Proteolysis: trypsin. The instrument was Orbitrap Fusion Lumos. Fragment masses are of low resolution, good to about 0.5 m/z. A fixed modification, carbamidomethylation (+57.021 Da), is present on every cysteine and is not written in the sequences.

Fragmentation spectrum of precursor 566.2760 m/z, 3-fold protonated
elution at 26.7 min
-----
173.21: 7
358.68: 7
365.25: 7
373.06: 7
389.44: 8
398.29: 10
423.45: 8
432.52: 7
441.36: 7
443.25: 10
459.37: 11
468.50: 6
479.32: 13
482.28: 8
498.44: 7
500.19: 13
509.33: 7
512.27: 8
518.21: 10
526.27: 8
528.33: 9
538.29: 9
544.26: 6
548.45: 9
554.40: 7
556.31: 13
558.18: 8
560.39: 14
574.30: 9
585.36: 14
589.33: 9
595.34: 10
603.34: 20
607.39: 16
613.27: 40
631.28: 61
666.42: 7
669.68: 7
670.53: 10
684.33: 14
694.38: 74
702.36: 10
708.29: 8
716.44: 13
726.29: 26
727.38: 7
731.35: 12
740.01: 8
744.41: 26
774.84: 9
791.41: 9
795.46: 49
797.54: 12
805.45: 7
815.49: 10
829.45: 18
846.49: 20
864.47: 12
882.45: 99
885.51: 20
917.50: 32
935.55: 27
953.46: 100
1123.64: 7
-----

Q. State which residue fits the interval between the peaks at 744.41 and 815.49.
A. Difference 71.08, in line with alanine (A) (residue mass 71.04).

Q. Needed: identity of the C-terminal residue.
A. Lysine, K.

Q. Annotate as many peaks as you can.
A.
365.25 y3 +FAK
479.32 y4 +N
607.39 y5 +Q
694.38 y6 +S
795.46 y7 +T
398.29 y7++
882.45 y8 +S
953.46 y9 +A
1123.64 y11 +GI
459.37 b6
574.30 b7 +D
631.28 b8 +G
744.41 b9 +I
815.49 b10 +A
589.33 y5-H2O
864.47 y8-H2O
468.50 y9-H2O++
441.36 b6-H2O
556.31 b7-H2O
613.27 b8-H2O
731.35 b16-H2O++
173.21 a2
603.34 a8
560.39 parent-H2O+++

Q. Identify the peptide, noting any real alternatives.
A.
* ISGGSGDGIASTSQNFAK	0.99